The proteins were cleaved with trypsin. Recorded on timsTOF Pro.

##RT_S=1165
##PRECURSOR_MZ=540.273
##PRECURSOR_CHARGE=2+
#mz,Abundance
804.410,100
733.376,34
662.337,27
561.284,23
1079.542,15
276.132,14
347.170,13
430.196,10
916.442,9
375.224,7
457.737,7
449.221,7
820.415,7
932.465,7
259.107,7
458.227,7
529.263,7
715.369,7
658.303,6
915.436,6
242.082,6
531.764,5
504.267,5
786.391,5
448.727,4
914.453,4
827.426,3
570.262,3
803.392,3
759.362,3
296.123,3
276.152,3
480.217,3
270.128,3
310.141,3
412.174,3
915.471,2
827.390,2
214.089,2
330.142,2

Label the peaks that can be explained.
y(2) +EK = 276.152 | y(3) +V = 375.224 | y(4) +Q(deam) = 504.267 | y(5) +G = 561.284 | y(6) +T = 662.337 | y(7) +A = 733.376 | y(8) +A = 804.410 | y(9) +Q = 932.465 | b(2) +FQ = 276.132 | b(3) +A = 347.170 | y(7)-H2O = 715.369 | y(9)-H2O = 914.453 | y(9)-H2O^2+ = 457.737 | y(9)-NH3^2+ = 458.227 | b(2)-NH3 = 259.107 | b(3)-NH3 = 330.142 | b(8)-H2O = 786.391 | b(9)-H2O = 915.436 | precursor-NH3^2+ = 531.764 | precursor = 1079.542

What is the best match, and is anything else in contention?
FQAATGQ(deam)VEK - near certain, 99%